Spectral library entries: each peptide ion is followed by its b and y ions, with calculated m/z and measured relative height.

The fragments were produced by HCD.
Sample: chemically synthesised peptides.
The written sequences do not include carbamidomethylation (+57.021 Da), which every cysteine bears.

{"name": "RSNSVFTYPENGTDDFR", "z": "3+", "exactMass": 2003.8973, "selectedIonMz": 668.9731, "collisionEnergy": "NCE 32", "mass": [1050.45, 322.19, 792.40, 955.46, 824.35, 824.37, 544.28, 525.73, 691.35, 953.40, 710.31, 445.22, 437.21, 175.12, 396.70, 653.29, 552.24, 607.26, 272.65, 1181.56, 1213.51, 346.18, 219.11, 1314.56, 358.18, 1461.63, 223.11], "h": [999, 887, 679, 626, 544, 544, 509, 499, 346, 289, 279, 184, 178, 151, 83, 81, 66, 50, 50, 47, 43, 32, 26, 25, 25, 11, 10], "ion": ["y9", "y2", "b7", "b8", "y7", "y14++", "b5", "y9++", "b6", "y8", "y6", "b4", "y3", "y1", "b7++", "y5", "y4", "y10++", "b5++", "b10", "y10", "b6++", "y3++", "y11", "b3", "y12", "b4++"]}

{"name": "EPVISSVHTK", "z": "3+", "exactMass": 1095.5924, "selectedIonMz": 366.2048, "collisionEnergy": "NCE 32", "mass": [658.35, 385.22, 571.32, 484.28, 484.29, 248.16, 329.68, 386.22, 771.44, 147.11, 286.16, 193.11, 242.65, 326.17], "h": [999, 378, 344, 201, 201, 177, 176, 125, 104, 89, 82, 45, 28, 8], "ion": ["y6", "y3", "y5", "y9++", "y4", "y2", "y6++", "y7++", "y7", "y1", "y5++", "y3++", "y4++", "b3"]}

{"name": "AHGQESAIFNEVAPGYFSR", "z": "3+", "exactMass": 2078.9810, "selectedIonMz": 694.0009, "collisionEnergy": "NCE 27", "mass": [726.35, 726.36, 797.39, 592.77, 794.38, 363.68, 896.46, 681.30, 941.45, 1184.53, 262.12, 629.30, 399.20, 528.25, 1025.51, 1139.55, 1055.49, 1354.64, 471.23, 397.69, 409.22, 642.30, 209.10, 523.23, 1283.60, 572.28, 610.26, 262.15, 341.15, 1286.62, 175.12, 779.39, 677.82, 394.18, 643.81, 266.12, 700.35], "h": [999, 999, 641, 467, 465, 425, 258, 180, 168, 151, 115, 109, 104, 74, 62, 58, 53, 51, 49, 45, 43, 42, 40, 36, 34, 28, 26, 24, 24, 20, 16, 13, 13, 13, 8, 4, 3], "ion": ["b14++", "y6", "y7", "b11++", "b8", "y6++", "y8", "b7", "b9", "b11", "b5++", "y5", "y7++", "b10++", "y9", "y10", "b10", "b13", "b9++", "b8++", "y3", "b12++", "b2", "b5", "b12", "y4", "b6", "y2", "b7++", "y11", "y1", "y14++", "b13++", "b4", "y11++", "b3", "y12++"]}

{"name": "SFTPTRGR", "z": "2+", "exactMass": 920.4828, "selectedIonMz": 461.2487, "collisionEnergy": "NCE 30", "mass": [235.11, 175.12, 293.67, 586.34, 687.39, 232.14], "h": [999, 867, 628, 559, 257, 193], "ion": ["b2", "y1", "y5++", "y5", "y6", "y2"]}

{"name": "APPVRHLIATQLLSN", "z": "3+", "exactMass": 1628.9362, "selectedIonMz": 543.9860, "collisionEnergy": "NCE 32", "mass": [592.85, 220.09, 133.06, 649.39, 528.82, 478.30, 169.10, 442.78, 884.55, 386.23, 705.93, 771.46, 955.58, 1056.63, 1184.69, 658.38, 333.18, 749.45, 521.32, 1297.77, 266.15, 972.57, 365.22, 329.69], "h": [999, 616, 597, 538, 225, 172, 133, 131, 97, 81, 66, 57, 50, 41, 39, 39, 33, 29, 21, 14, 10, 8, 5, 4], "ion": ["b11++", "y2", "y1", "b12++", "b10++", "b9++", "b2", "b8++", "b8", "b7++", "b13++", "b7", "b9", "b10", "b11", "b6", "y3", "b14++", "b5", "b12", "b3", "y9", "b4", "b6++"]}

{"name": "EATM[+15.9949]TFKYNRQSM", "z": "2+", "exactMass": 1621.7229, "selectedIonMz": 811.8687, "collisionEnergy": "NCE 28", "mass": [747.35, 798.36, 711.83, 926.45, 1073.52, 635.29, 1174.57, 661.30, 521.25, 302.13, 737.34, 587.79, 693.83, 449.17, 550.22, 237.09], "h": [999, 974, 771, 751, 653, 511, 481, 329, 228, 175, 170, 162, 151, 148, 130, 125], "ion": ["y12++", "y6", "y11++", "y7", "y8", "y5", "y9", "y10++", "y4", "b3", "b12++", "y9++", "b11++", "b4", "b5", "y2"]}

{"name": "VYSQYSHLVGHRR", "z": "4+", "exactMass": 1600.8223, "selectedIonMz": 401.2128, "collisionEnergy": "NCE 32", "mass": [562.81, 670.35, 481.28, 626.84, 175.12, 437.76, 369.23, 624.37, 525.30, 263.14, 292.18, 737.45, 312.69, 375.54, 447.24, 321.19, 468.28], "h": [999, 598, 543, 310, 270, 189, 127, 62, 51, 45, 39, 25, 24, 22, 21, 19, 18], "ion": ["y9++", "y11++", "y8++", "y10++", "y1", "y7++", "y6++", "y5", "y4", "b2", "y7+++", "y6", "y5++", "y9+++", "y11+++", "y8+++", "y3"]}

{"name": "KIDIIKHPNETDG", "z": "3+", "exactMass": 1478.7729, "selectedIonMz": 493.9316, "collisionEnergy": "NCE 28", "mass": [191.07, 645.36, 702.88, 594.84, 424.77, 470.30, 530.32, 583.38, 357.21, 632.25, 292.11, 676.35, 619.80, 242.19, 711.48, 562.29, 848.54, 769.31, 473.30, 897.41, 421.16, 292.19, 535.20, 505.75], "h": [999, 772, 751, 475, 251, 195, 175, 134, 131, 122, 116, 111, 85, 82, 49, 33, 33, 23, 23, 21, 15, 8, 7, 7], "ion": ["y2", "b11++", "b12++", "b10++", "b7++", "b4", "b9++", "b5", "b3", "y6", "y3", "y12++", "y11++", "b2", "b6", "y10++", "b7", "y7", "b8++", "y8", "y4", "b5++", "y5", "y9++"]}

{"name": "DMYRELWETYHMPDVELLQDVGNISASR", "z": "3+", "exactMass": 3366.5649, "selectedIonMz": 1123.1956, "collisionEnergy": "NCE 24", "mass": [1123.05, 762.83, 828.35, 1712.88, 1046.52, 803.44, 1387.60, 1161.53, 1283.07, 1048.45, 918.46, 1225.56, 1104.99, 704.37, 1401.73, 1159.61, 1072.53, 934.39, 420.22, 990.99, 175.12, 333.19, 856.94, 1655.70, 994.45], "h": [999, 373, 282, 153, 123, 108, 98, 91, 91, 86, 83, 74, 74, 72, 72, 68, 60, 55, 50, 50, 37, 36, 36, 36, 32], "ion": ["y20++", "b11++", "b12++", "y16", "y10", "y8", "b10", "b18++", "b20++", "b16++", "y9", "b19++", "b17++", "y7", "y13", "y11", "y19++", "b14++", "y4", "y18++", "y1", "y3", "y16++", "b12", "b7"]}

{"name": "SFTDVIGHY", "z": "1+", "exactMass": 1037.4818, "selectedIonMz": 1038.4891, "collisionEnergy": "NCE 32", "mass": [319.14, 376.16, 451.18, 489.25, 235.11, 550.25, 857.42, 588.31, 336.16, 703.34, 804.39, 720.36, 663.33, 182.08, 951.46], "h": [999, 950, 587, 393, 356, 301, 135, 121, 106, 76, 61, 53, 41, 14, 14], "ion": ["y2", "y3", "b4", "y4", "b2", "b5", "b8", "y5", "b3", "y6", "y7", "b7", "b6", "y1", "y8"]}